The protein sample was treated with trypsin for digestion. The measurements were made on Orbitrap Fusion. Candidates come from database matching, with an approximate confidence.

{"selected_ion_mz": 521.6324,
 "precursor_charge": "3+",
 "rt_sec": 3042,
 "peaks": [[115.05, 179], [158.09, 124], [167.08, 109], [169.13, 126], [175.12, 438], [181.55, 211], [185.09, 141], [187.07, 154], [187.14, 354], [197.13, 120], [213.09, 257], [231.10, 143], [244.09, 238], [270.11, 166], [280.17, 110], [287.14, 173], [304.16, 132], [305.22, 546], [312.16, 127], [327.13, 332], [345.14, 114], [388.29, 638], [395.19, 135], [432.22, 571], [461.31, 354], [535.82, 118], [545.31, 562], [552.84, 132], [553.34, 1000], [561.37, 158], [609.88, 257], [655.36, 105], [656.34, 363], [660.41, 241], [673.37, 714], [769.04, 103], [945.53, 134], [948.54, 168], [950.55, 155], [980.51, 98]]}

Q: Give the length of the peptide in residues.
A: Number of residues: 11.

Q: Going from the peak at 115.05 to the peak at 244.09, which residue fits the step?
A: Gap of 129.04 observed, consistent with residue mass 129.04 for glutamate (E).

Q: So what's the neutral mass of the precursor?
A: 1561.875 Da, i.e. (m/z − 1.00728) × 3.

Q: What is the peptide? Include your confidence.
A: GGETIK[+304.2071]QLQER
Certainty: near certain, 99%

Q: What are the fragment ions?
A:
mz,ion
553.34,y6++
673.37,y5
432.22,y3
545.31,y4
305.22,whole tag
175.12,y1
656.34,y5-NH3
327.13,b4-H2O
213.09,internal ET-H2O
609.88,y7++
660.41,y8++
244.09,b3
115.05,b2
287.14,y2-NH3
561.37,internal K[+304.2071]Q
187.07,internal GE
231.10,internal ET
304.16,y2
158.09,y1-NH3
345.14,b4
655.36,y5-H2O